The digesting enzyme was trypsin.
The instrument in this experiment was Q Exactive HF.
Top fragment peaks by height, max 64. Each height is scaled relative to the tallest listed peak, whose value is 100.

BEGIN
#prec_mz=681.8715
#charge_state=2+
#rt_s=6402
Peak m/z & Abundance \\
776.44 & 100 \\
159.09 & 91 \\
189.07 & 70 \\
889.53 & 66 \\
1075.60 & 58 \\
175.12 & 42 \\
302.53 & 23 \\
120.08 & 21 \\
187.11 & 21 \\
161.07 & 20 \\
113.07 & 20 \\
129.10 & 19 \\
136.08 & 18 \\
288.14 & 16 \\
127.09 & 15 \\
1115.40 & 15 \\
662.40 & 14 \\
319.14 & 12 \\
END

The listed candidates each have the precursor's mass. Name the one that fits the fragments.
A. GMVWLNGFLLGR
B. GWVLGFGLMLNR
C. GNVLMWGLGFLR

Final answer: A, GMVWLNGFLLGR.

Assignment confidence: 99%
Marked peaks:
  776.44 y7
  159.09 W immonium
  189.07 b2
  889.53 y8
  1075.60 y9
  175.12 y1
  120.08 F immonium
  161.07 a2
  288.14 b3
  662.40 y6
  319.14 NGF internal